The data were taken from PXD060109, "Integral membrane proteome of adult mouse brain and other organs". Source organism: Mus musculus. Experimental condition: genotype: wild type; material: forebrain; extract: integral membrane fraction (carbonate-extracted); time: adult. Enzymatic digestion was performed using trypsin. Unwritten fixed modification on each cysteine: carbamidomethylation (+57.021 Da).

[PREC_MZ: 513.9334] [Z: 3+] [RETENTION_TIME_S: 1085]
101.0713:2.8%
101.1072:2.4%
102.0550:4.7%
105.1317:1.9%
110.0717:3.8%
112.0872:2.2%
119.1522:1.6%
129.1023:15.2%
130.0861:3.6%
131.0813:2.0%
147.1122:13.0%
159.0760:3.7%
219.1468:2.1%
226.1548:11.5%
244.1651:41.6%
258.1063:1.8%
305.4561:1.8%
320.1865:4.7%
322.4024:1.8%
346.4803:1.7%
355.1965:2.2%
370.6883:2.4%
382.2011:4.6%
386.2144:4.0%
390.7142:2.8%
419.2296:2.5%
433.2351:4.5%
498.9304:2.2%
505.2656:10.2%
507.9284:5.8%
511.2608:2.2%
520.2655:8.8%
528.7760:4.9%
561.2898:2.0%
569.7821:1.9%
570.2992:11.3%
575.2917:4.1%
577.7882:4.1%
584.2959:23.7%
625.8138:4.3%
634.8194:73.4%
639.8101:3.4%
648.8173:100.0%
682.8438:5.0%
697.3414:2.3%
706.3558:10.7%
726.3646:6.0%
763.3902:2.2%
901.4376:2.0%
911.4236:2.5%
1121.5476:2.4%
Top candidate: ASARPRPESSQEPK (very strong, 99%)
Chemical formula: C63H106N22O23
Monoisotopic mass: 1538.7801 Da
Mass error: -1.1 ppm
Explained intensity: 65%
Bond coverage: 8 of 13
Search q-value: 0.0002
Protein match: Protein bassoon (Bsn, O88737)
Organism: Mus musculus
Measured neutral mass: 1538.778 Da
Fragment assignments: 101.0713 imm(Q), 101.1072 imm(K), 102.0550 imm(E), 112.0872 imm(R-NH3), 129.1023 y(1)-H2O, 130.0861 y(1)-NH3, 131.0813 a(2), 147.1122 y(1), 159.0760 b(2), 226.1548 y(2)-H2O, 244.1651 y(2), 258.1063 internal QE, 320.1865 b(6)++, 355.1965 y(3)-H2O, 386.2144 b(4), 433.2351 b(8)++, 507.9284 prec-H2O+++, 511.2608 b(10)-H2O++, 520.2655 b(10)++, 575.2917 b(11)-H2O++, 577.7882 y(10)++, 584.2959 b(11)++, 639.8101 b(12)-H2O++, 648.8173 b(12)++, 682.8438 y(12)-NH3++, 697.3414 b(13)++, 726.3646 y(13)-NH3++